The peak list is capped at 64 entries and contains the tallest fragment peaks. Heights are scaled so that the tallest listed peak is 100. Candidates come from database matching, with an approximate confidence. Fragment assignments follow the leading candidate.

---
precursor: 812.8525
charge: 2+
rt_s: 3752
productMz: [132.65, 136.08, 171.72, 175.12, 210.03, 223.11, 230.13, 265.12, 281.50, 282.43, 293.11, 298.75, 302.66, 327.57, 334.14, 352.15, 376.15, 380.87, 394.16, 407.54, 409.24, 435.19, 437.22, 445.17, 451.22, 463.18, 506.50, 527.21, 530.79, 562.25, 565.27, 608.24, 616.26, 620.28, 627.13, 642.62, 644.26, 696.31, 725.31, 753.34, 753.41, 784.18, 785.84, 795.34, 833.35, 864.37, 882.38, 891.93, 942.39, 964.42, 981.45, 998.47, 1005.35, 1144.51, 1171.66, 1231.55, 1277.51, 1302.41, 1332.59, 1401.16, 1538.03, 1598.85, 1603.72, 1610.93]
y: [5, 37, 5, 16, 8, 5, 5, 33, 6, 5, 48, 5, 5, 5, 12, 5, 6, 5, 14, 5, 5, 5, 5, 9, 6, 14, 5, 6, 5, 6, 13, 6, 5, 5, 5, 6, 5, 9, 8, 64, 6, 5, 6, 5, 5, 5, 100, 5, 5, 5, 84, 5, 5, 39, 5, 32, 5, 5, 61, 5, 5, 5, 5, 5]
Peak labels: y1 = 175.12, y3 = 437.22, y4 = 565.27, y5 = 696.31, y6 = 753.34, y7 = 882.38, y8 = 981.45, y9 = 1144.51, y10 = 1231.55, y11 = 1332.59, b2 = 293.11, b3 = 394.16, b5 = 644.26, y7-18 = 864.37, y8-17 = 964.42, b3-18 = 376.15, b4-18 = 463.18, b6-18 = 725.31, a2 = 265.12, a5 = 616.26, internal TSY-18 = 334.14, internal TSY = 352.15, internal TSYV = 451.22, Imm-Y = 136.08
Sequences that fit: {"YETSYVEGMQFDR": "confident"}
Calculated monoisotopic mass: 1623.6875 Da
Precursor error: +1.8 ppm
Share of listed intensity explained: 75%
Bonds covered: 10 of 12
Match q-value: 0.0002
Source protein: Chaperonin GroEL (groEL, Q3ZYW8)
Position in protein: 183-195
Species: Dehalococcoides mccartyi
Observed mass: 1623.690 Da
Stretches of unproven order: Y1-E2, F11-D12

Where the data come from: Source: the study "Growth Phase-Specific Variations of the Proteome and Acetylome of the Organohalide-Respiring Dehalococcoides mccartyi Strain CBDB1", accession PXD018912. The sample under study is from Dehalococcoides mccartyi CBDB1. Conditions of this sample: strain: CBDB1; material: cells; medium: carbonate-buffered synthetic medium with acetate, hydrogen and 1,2,3-trichlorobenzene. The peptides come from proteins digested with trypsin.